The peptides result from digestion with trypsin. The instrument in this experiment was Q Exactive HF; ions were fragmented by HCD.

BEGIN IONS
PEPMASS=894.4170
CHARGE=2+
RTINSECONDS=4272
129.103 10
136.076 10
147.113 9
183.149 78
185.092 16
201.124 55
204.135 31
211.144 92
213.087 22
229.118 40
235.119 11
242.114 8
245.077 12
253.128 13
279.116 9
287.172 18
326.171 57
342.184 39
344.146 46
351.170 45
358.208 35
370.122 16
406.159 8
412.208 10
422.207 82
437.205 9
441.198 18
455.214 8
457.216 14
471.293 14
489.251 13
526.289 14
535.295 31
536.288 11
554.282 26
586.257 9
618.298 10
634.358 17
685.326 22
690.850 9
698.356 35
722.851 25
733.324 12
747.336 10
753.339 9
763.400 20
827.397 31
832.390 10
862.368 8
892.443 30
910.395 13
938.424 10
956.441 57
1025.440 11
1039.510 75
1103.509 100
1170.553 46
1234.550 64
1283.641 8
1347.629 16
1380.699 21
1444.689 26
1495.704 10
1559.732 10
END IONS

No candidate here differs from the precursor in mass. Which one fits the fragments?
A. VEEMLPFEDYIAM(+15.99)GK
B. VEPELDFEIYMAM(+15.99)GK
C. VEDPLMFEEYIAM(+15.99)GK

C

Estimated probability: 99%
Peaks accounted for: 129.103 = y1-H2O, 136.076 = imm(Y), 147.113 = y1, 183.149 = internal-PL-CO, 185.092 = internal-DP-CO, 201.124 = a2, 204.135 = y2, 211.144 = internal-PL, 213.087 = internal-DP, 229.118 = b2, 245.077 = internal-ED, 279.116 = internal-MF, 287.172 = y3-CH4SO, 326.171 = internal-DPL, 342.184 = internal-PLM, 344.146 = b3, 351.170 = y3, 358.208 = y4-CH4SO, 406.159 = internal-FEE, 422.207 = y4, 441.198 = b4, 455.214 = internal-EDPL, 471.293 = y5-CH4SO, 489.251 = internal-PLMF, 526.289 = a5, 535.295 = y5, 554.282 = b5, 618.298 = internal-PLMFE, 634.358 = y6-CH4SO, 685.326 = b6, 690.850 = y12-CH4SO 2+, 698.356 = y6, 722.851 = y12 2+, 747.336 = internal-PLMFEE, 763.400 = y7-CH4SO, 827.397 = y7, 832.390 = b7, 892.443 = y8-CH4SO, 938.424 = y8-H2O, 956.441 = y8, 1039.510 = y9-CH4SO, 1103.509 = y9, 1170.553 = y10-CH4SO, 1234.550 = y10, 1283.641 = y11-CH4SO, 1347.629 = y11, 1444.689 = y12